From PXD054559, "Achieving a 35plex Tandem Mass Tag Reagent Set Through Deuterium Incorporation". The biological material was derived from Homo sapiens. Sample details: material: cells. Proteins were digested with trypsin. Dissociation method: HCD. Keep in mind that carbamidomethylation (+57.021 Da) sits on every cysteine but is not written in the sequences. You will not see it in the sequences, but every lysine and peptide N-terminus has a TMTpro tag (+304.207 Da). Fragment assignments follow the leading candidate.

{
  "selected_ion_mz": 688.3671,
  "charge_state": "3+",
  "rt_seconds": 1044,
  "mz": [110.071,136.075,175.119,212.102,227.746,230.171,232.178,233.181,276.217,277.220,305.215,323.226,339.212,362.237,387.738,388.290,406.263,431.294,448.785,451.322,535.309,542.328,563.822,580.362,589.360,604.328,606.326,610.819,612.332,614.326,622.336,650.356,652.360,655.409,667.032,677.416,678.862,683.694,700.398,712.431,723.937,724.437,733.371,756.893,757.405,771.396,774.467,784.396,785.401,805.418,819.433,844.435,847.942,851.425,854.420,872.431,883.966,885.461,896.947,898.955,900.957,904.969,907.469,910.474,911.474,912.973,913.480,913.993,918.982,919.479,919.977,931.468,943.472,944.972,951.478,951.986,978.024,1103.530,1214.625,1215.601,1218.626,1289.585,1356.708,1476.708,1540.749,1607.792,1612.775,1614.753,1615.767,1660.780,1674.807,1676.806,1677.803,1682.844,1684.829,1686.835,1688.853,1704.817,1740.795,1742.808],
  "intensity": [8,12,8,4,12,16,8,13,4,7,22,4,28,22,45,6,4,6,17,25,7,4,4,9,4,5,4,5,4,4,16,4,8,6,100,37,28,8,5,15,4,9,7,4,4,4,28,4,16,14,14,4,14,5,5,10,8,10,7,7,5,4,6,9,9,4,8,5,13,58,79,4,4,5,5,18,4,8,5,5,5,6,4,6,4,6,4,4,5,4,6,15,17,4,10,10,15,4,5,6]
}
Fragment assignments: cleaved tag at 305.22 | b1+ at 362.24 | a2+ at 431.29 | y5++ at 448.79 | y1+ at 451.32 | b3-CH4SO+ at 542.33 | b3+ at 606.33 | y10++ at 650.36 | y3+ at 655.41 | precursor-CH4SO+++ at 667.03 | y11++ at 678.86 | b5-CH4SO+ at 700.40 | y4+ at 712.43 | b6+ at 851.43 | b10-CH4SO+ at 1103.53 | y11+ at 1356.71 | b14+ at 1612.78 | y14-NH3+ at 1684.83
Leading candidate: GPM[Oxidation]TGSSGGDR[Dimethyl]GGFK
Estimated confidence: about even